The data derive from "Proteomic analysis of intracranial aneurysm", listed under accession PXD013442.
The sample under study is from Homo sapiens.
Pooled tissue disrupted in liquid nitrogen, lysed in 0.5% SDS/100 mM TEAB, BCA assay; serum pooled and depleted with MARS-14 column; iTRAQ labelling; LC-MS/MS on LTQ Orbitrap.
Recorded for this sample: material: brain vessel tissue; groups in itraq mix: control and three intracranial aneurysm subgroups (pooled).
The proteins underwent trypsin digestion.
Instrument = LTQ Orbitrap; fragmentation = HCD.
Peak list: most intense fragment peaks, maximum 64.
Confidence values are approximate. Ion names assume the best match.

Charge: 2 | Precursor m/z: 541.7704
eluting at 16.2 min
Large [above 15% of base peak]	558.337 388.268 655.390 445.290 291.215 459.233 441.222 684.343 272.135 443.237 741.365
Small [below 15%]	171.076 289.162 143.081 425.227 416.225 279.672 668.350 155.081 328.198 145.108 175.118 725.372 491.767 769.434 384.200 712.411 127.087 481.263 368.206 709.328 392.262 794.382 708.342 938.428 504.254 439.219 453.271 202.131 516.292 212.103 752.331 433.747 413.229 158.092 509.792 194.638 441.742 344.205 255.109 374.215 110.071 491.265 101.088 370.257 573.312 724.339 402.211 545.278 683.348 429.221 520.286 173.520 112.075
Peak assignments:
* 175.12 = y1
* 289.16 = y2
* 752.33 = y6
* 516.29 = b4
* 794.38 = b6
* 158.09 = y1-NH3
* 272.14 = y2-NH3
* 145.11 = whole tag
Candidates:
1. (+144.10)-SVGQYDNR 90%
Explained intensity: 10%; Bonds covered: 4 of 7; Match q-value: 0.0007; Protein: cAMP-dependent protein kinase type II-alpha regulatory subunit (PRKAR2A, P13861); Organism: Homo sapiens; Observed mass: 1081.526 Da